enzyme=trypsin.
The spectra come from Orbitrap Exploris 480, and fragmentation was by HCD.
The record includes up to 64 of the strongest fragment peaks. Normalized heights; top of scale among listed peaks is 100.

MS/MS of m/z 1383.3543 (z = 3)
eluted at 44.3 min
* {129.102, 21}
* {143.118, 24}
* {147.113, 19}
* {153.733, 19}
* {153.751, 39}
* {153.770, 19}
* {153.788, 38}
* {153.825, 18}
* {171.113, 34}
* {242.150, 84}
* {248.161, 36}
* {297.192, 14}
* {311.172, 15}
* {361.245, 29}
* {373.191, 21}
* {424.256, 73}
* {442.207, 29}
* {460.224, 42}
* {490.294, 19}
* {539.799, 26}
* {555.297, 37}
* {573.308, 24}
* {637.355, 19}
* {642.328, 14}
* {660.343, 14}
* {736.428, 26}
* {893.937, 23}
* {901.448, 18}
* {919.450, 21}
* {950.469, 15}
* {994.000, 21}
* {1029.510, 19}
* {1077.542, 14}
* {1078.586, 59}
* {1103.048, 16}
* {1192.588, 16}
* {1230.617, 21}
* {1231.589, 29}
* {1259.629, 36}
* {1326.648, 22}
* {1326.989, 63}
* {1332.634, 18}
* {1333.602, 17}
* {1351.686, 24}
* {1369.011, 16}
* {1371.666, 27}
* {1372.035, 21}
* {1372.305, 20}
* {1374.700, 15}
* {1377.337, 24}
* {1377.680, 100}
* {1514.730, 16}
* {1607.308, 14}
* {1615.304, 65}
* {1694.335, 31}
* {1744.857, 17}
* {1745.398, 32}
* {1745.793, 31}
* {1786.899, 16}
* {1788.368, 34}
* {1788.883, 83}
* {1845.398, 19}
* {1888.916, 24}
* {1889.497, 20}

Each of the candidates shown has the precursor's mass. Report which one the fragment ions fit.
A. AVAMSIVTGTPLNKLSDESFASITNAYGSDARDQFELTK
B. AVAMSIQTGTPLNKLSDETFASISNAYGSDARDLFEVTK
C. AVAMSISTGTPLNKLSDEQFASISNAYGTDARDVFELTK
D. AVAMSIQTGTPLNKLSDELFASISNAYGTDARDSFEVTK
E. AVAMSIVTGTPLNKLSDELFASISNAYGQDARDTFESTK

(C)
How many b and y ions match? 11 for A, 11 for B, 28 for C, 8 for D and 8 for E.

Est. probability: 0.99
Matched peaks:
ion	m/z
y1-H2O	129.102
a2	143.118
y1	147.113
b2	171.113
b3	242.150
y2	248.161
y3	361.245
b4	373.191
b5-H2O	442.207
b5	460.224
y4	490.294
y9^2+	539.799
b6-H2O	555.297
b6	573.308
y5	637.355
b7-H2O	642.328
b7	660.343
y6	736.428
y16^2+	893.937
b10-H2O	901.448
b10	919.450
y17^2+	950.469
y18^2+	994.000
y19^2+	1029.510
y9	1078.586
y20^2+	1103.048
y22^2+	1231.589
y37^3+	1326.648
y37^3+ 13C	1326.989
y24^2+	1332.634
y12	1351.686
prec-H2O^3+	1377.337
prec-NH3^3+	1377.680
y13	1514.730
y29^2+	1615.304
y31^2+	1694.335
y32^2+	1744.857
y33^2+	1788.368
y33^2+ 13C	1788.883